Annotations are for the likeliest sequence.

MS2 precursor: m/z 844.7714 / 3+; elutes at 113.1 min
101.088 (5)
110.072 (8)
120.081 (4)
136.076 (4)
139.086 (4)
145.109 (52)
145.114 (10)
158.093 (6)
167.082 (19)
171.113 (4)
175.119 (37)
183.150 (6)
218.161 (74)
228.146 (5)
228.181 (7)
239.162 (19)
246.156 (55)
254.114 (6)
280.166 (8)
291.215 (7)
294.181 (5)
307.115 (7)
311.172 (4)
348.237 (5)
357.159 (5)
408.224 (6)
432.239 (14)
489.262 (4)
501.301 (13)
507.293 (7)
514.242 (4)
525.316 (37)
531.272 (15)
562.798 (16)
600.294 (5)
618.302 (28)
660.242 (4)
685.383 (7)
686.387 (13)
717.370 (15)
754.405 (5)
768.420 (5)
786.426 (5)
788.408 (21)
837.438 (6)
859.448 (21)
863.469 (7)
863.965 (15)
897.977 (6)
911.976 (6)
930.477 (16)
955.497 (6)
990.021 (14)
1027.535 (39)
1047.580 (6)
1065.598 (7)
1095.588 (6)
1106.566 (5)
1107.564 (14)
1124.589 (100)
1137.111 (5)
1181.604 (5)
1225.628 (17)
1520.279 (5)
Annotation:
mz,ion
175.119,y1
531.272,y4
618.302,y5
717.370,y6
788.408,y7
859.448,y8
930.477,y9
1027.535,y10
1124.589,y11
562.798,y11++
1225.628,y12
863.469,y15++
955.497,y17++
246.156,b1
837.438,b13++
158.093,y1-NH3
514.242,y4-NH3
600.294,y5-H2O
1106.566,y11-H2O
1107.564,y11-NH3
897.977,y16-H2O++
990.021,y18-H3PO4++
525.316,b4-H3PO4
218.161,a1
171.113,int(AV)
311.172,int(PAAA)
357.159,int(PMQ)
408.224,int(PPAAA)
501.301,int(PMK[iTRAQ4plex])
507.293,int(PPAAAV)
685.383,int(PSPMK[iTRAQ4plex])
786.426,int(PSPMK[iTRAQ4plex]T)
145.109,intact tag
Best candidate: [iTRAQ4plex]-TPLS[Phospho]PSPMK[iTRAQ4plex]TPPAAAVSPMQR (prob. 0.65) or [iTRAQ4plex]-TPLSPS[Phospho]PMK[iTRAQ4plex]TPPAAAVSPMQR (prob. 0.30)
Localization is not certain.
Protein match: Cytospin-A (Specc1l, Q2KN98)
Location: 866-886
Precursor neutral mass: 2531.292 Da

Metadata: The sample was prepared from Mus musculus. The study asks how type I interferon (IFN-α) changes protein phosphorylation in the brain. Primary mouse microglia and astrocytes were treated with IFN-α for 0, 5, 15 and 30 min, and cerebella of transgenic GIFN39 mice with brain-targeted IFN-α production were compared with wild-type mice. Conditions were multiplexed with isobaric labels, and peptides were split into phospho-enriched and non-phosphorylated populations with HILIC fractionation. Sample details: material: primary astrocytes; extract: singly phosphorylated peptides; fraction: 2. Digestion of the proteins employed trypsin. MS/MS acquired on Q Exactive.